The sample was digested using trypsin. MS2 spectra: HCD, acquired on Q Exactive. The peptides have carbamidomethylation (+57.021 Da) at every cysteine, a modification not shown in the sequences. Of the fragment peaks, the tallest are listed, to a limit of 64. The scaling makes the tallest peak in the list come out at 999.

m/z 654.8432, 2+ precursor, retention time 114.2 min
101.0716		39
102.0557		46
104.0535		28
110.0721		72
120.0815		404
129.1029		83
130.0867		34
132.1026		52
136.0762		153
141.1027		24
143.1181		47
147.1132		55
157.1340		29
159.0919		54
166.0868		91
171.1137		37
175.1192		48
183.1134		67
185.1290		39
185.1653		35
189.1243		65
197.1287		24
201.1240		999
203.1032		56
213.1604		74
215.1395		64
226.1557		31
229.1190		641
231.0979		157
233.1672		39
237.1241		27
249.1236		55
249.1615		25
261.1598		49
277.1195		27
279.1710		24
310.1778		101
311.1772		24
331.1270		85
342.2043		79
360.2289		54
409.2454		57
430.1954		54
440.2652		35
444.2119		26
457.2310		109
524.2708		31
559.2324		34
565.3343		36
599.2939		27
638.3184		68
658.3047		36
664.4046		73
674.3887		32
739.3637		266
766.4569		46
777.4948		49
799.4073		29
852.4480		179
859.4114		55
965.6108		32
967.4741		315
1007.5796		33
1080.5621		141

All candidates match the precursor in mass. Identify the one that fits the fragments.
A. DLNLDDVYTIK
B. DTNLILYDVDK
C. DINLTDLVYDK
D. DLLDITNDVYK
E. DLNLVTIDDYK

The answer is DLLDITNDVYK, option D. b and y ions matched in the spectrum: 3 for A, 3 for B, 4 for C, 12 for D and 4 for E.

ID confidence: 0.99
Assignments: {"y1-H2O": 129.1029, "y1-NH3": 130.0867, "imm(Y)": 136.0762, "y1": 147.1132, "internal IT-H2O": 197.1287, "a2": 201.1240, "internal IT": 215.1395, "b2": 229.1190, "y2": 310.1778, "internal TND": 331.1270, "b3": 342.2043, "y3": 409.2454, "internal TNDV": 430.1954, "internal DITN": 444.2119, "b4": 457.2310, "y4": 524.2708, "y5": 638.3184, "y6": 739.3637, "y7": 852.4480, "y8": 967.4741, "y9": 1080.5621}